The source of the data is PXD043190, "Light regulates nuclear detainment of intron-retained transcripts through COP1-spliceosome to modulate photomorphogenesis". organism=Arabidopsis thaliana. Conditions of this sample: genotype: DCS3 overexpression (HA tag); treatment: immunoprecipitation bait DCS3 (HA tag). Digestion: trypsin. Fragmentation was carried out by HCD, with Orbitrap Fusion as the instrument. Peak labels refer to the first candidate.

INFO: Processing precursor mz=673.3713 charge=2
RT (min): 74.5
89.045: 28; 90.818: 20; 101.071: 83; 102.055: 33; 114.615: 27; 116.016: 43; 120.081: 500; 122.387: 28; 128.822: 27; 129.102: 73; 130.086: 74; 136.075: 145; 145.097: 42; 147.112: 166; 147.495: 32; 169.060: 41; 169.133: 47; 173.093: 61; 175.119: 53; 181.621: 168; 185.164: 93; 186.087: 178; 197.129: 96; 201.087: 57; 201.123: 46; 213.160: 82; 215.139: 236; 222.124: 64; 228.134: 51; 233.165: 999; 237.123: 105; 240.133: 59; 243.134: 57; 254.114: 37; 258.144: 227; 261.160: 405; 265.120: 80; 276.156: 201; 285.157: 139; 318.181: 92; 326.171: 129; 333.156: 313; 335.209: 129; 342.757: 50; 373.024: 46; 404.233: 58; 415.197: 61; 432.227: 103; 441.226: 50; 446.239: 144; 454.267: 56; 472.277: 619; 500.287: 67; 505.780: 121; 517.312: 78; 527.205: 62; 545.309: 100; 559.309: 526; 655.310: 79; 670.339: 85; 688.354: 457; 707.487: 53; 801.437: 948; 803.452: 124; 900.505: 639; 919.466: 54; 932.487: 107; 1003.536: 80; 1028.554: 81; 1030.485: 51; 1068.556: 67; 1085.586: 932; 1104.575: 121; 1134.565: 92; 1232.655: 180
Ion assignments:
a2: 233.165
y7: 801.437
y10: 1085.586
y8: 900.505
y4: 472.277
y5: 559.309
imm(F): 120.081
y6: 688.354
b2: 261.160
internal-FGQ: 333.156
internal-LE-CO: 215.139
y2-H2O: 258.144
y2: 276.156
y11: 1232.655
internal-GQ: 186.087
y1: 147.112
b4: 446.239
internal-GQV: 285.157
internal-PVE: 326.171
y9-H2O^2: 505.780
internal-FGQV: 432.227
b5: 545.309
internal-PV: 197.129
internal-VL-CO: 185.164
b3: 318.181
y6-H2O: 670.339
imm(Q): 101.071
internal-VL: 213.160
y9: 1028.554
a5: 517.312
y1-NH3: 130.086
y1-H2O: 129.102
y10-NH3: 1068.556
internal-LE: 243.134
y4-H2O: 454.267
internal-QV: 228.134
internal-PV-CO: 169.133
imm(E): 102.055
Putative peptide: IFGQVLESPVEK
Match probability: 0.99
Alternatives: none close
Modified residues: none
Formula: C62H100N14O19
Error: -0.6 ppm
Matched intensity: 79%
Residues the ladder does not order: P9-V10